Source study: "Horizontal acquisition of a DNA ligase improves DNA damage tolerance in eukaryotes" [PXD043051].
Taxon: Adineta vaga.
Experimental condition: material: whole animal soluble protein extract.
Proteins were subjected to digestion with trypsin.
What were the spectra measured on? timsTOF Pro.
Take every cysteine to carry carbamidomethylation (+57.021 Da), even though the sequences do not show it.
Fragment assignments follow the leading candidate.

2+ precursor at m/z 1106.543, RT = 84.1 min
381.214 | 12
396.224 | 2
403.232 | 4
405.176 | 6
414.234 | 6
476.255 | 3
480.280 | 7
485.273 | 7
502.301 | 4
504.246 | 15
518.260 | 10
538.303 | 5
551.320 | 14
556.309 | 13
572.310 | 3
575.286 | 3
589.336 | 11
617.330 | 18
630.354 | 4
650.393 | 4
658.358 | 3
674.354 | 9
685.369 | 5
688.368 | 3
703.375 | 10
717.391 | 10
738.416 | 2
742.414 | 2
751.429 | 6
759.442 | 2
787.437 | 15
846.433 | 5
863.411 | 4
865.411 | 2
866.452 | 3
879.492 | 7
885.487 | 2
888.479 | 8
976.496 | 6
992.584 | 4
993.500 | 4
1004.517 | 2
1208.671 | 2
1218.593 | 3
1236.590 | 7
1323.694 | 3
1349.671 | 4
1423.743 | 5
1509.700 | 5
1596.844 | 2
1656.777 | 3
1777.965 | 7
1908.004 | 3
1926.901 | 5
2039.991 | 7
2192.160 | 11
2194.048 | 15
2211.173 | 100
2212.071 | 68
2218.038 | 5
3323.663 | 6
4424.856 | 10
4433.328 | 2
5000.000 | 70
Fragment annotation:
* 396.224 = b(4)-H2O
* 403.232 = y(3)
* 414.234 = b(4)
* 485.273 = b(5)
* 502.301 = y(4)
* 538.303 = b(6)-H2O
* 556.309 = b(6)
* 630.354 = y(5)
* 685.369 = b(7)-H2O
* 703.375 = b(7)
* 717.391 = y(6)
* 846.433 = y(7)
* 863.411 = b(8)
* 976.496 = b(9)
* 993.500 = y(8)
* 1236.590 = y(10)
* 1349.671 = y(11)
* 1509.700 = y(12)
* 1656.777 = y(13)
* 1926.901 = y(16)
* 2039.991 = y(17)
* 2212.071 = precursor
ID: ATLQAAFCIENFESQVVER
Confidence: 0.99
Chemical formula: C96H150N26O32S | Theoretical neutral mass: 2211.0630 Da | Explained intensity: 31% | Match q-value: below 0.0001 | Precursor neutral mass: 2211.071 Da
Looks chimeric with: VGFEAIGLTDSQLQTVAVYAK, 2+, precursor 1105.59. Ions: y(3) 381.214, y(4) 480.280, b(5) 504.246, y(5) 551.320, b(6) 617.330, y(6) 650.393, b(7) 674.354, b(8) 787.437, y(8) 879.492, b(9) 888.479, y(9) 992.584, y(13) 1423.743, y(17) 1777.965